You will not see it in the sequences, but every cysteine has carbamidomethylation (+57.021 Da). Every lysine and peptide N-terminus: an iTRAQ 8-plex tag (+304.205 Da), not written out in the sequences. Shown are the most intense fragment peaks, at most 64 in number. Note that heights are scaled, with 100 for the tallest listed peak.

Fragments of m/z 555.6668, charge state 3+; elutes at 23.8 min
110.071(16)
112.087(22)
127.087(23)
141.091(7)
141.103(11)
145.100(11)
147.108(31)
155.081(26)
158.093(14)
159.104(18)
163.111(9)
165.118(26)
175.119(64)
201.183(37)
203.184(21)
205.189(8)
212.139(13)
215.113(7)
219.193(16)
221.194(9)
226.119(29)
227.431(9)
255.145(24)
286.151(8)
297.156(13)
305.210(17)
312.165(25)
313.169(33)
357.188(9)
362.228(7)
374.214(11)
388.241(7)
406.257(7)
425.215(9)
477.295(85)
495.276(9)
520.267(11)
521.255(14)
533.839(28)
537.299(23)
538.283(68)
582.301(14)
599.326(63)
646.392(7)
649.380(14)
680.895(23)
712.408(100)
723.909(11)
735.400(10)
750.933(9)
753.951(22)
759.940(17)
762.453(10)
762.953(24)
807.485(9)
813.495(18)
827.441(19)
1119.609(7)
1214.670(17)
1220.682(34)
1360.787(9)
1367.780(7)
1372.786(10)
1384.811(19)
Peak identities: 712.408 (y6) | 477.295 (b3²⁺) | 175.119 (y1) | 599.326 (y5) | 533.839 (b4²⁺) | 112.087 (Imm-R-NH3) | 827.441 (y7) | 305.210 (tag ion) | 158.093 (y1-NH3) | 582.301 (y5-NH3) | 297.156 (PQA internal) | 374.214 (y3) | 425.215 (PQAQ internal) | 357.188 (y3-NH3) | 286.151 (y2-NH3) | 646.392 (b6²⁺) | 406.257 (b1)
Candidate peptides:
* TKDLPQAQR [very high]
Modifications: only the fixed ones | Formula: C58[13C]14H125N21[15N]2O21 | Precursor mass error: -2.7 ppm | Share of listed intensity explained: 37% | Stretches of unproven order: P5-Q6, A7-Q8

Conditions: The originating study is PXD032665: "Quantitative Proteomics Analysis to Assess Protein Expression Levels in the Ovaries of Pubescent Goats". The sample is from Capra hircus. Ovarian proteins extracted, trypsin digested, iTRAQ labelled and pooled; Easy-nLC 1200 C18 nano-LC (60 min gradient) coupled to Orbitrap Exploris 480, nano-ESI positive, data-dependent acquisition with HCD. Proteins were subjected to digestion with trypsin.